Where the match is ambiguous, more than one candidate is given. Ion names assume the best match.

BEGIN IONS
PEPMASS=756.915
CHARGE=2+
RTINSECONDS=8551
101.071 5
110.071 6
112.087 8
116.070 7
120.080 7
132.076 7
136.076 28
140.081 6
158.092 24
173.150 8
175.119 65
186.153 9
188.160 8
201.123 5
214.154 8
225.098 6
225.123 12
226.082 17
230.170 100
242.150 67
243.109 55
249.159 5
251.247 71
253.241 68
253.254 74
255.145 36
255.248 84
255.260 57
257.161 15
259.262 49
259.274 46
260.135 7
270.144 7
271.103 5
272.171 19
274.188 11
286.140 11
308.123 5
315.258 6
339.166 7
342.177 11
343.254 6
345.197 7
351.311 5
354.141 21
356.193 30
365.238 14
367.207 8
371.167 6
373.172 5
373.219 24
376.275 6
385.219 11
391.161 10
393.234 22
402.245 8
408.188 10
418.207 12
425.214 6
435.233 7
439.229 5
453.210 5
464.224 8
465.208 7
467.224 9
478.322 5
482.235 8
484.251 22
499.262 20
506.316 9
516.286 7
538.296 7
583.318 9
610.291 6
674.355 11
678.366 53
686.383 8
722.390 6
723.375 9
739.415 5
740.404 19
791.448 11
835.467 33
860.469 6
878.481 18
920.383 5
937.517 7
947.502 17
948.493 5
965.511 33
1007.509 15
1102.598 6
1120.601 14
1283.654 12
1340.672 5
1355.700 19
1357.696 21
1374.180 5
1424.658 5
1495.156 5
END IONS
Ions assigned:
ion	m/z
imm(R-NH3)	112.09
imm(Y)	136.08
y1-NH3	158.09
y1	175.12
cleaved tag	230.17
y2-NH3	255.15
y2	272.17
internal-LGD	286.14
a1	365.24
internal-GDLS	373.17
b1	393.23
y3-NH3	418.21
y3	435.23
a2	478.32
b2	506.32
b4	678.37
y6	722.39
b5	791.45
y7	835.47
b6-H2O	860.47
b6	878.48
a7	937.52
b7-H2O	947.50
b7	965.51
y9	1007.51
y10-H2O	1102.60
y10	1120.60
Best candidate: (+229.16)-YLGDLSSIYPR - 0.99
Bonds covered: 9 of 10
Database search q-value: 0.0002
Protein: C-type lectin domain-containing protein (MGAL_10B088056, A0A8B6CS95)
Location: 777-787
Measured neutral mass: 1511.815 Da
Order taken from the database: G3-D4

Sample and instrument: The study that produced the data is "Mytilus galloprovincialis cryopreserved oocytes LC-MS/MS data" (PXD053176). The sample was sourced from Mytilus galloprovincialis. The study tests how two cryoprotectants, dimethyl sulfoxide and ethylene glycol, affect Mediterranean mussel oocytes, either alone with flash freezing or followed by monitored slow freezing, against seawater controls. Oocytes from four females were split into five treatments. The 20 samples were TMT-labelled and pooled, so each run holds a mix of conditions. Experimental condition: material: oocytes; multiplexed conditions: seawater control, DMSO 1.5 M, ethylene glycol 1.5 M, each cryoprotectant with flash freezing or monitored slow freezing; fraction: 5. The proteins underwent trypsin digestion. Instrument = LTQ Orbitrap Elite.